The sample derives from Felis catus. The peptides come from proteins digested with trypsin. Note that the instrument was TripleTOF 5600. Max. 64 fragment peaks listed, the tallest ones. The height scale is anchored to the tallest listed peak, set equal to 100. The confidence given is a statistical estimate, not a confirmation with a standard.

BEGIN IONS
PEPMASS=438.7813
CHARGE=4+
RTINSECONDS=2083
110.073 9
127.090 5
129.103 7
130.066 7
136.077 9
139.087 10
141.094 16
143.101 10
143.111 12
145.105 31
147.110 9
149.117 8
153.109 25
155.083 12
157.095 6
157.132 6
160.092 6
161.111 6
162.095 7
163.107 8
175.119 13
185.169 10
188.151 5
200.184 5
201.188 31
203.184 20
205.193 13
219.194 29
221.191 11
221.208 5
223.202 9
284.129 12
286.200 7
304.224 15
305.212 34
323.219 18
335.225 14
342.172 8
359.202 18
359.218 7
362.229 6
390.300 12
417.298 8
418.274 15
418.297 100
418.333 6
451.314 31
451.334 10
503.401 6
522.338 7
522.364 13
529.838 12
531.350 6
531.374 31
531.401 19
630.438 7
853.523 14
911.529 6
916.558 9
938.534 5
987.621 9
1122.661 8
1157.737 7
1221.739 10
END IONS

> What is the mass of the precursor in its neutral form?
Applying (m/z − 1.00728) × 4 yields 1751.096 Da.

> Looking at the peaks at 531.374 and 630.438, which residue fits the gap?
The observed gap, 99.064, agrees with the residue mass of valine (V), 99.068.

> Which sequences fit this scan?
[iTRAQ8plex]-LIVALM[Oxidation]K[iTRAQ8plex]PSR
Confidence: 99%

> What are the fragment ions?
175.12  y1
359.20  y3
938.53  y5
1122.66  y7
1221.74  y8
418.30  b1
531.37  b2
630.44  b3
342.17  y3-17
987.62  y6-64
390.30  a1
305.21  cleaved tag

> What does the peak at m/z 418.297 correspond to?
The peak at m/z 418.297 comes from b1, that is, the first residue (L), charge 1+.

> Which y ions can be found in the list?
y1, y3, y5, y7 and y8.